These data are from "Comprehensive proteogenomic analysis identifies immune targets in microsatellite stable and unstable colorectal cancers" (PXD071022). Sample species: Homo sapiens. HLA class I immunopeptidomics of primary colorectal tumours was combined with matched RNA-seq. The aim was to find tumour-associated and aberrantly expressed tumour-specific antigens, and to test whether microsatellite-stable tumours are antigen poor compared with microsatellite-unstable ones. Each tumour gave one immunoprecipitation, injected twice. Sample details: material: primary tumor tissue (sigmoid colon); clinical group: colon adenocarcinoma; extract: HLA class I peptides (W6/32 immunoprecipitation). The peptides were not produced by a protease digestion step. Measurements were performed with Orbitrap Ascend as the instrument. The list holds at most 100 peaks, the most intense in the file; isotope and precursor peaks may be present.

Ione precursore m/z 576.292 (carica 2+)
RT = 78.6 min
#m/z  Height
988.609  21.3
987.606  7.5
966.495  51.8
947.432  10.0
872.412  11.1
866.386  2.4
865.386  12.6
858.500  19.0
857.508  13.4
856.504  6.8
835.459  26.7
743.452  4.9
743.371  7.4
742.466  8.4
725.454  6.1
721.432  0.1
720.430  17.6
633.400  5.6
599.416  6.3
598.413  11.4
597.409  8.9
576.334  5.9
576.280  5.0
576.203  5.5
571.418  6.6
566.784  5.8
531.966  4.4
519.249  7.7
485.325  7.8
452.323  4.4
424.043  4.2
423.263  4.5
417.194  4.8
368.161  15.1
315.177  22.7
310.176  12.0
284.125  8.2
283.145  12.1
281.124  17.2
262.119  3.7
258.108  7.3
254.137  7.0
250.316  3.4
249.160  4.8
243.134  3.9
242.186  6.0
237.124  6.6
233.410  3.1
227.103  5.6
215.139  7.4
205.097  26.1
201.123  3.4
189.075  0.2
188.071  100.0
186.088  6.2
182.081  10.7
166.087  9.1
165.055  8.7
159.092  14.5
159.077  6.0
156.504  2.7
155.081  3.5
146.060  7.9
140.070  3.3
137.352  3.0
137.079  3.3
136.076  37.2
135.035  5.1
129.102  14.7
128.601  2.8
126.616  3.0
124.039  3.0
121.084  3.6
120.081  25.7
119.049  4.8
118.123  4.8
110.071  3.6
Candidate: NAMDSPLLKY
ID confidence: 0.99
PTMs: none
Formula: C51H82N12O16S
Explained intensity: 23%
Stretches of unproven order: N1-A2, P6-L7
Assignments:
136.076,Y immonium
137.079,Y immonium isotope
182.081,y1
186.088,b2
310.176,y2
423.263,y3
452.323,internal PLLK
633.400,y5
720.430,y6
721.432,y6 isotope
835.459,y7
966.495,y8